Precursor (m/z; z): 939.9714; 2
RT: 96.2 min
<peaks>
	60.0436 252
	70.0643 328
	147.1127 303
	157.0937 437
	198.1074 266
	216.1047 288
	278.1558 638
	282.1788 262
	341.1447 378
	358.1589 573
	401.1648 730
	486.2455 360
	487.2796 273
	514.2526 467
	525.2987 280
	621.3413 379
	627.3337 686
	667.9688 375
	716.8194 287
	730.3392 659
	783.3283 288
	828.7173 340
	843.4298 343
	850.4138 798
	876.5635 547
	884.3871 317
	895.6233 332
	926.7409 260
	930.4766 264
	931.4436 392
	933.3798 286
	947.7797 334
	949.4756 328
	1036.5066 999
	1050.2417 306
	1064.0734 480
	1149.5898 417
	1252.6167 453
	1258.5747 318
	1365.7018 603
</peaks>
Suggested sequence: GVDELLCISVNDPFVMK (prob. 99%)
Mods: none
Elemental formula: C83H135N19O26S2
Theoretical neutral mass: 1877.9267 Da
Matched intensity: 60%
Neutral mass: 1877.928 Da
Order not shown by the fragments: G1-E4, N11-D12, P13-V15
Assigned peaks:
1036.5066 → y9
850.4138 → y7
401.1648 → b4
627.3337 → b6
730.3392 → b7
278.1558 → y2
1365.7018 → y12
358.1589 → DEL internal
514.2526 → b5
1252.6167 → y11
1149.5898 → y10
931.4436 → precursor-NH3^2
621.3413 → y5
843.4298 → b8
70.0643 → P immonium
949.4756 → y8
1258.5747 → b12
147.1127 → y1
930.4766 → b9
60.0436 → S immonium

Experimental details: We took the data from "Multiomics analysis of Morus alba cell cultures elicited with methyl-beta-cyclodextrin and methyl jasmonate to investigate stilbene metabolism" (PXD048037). The material is from Morus alba. Recorded for this sample: material: suspension culture cells; extract: total protein, phenol extraction, tryptic digest. Proteins were subjected to digestion with trypsin. Peptides were fragmented with CID and the spectra were recorded on 6550 iFunnel Q-TOF LC/MS.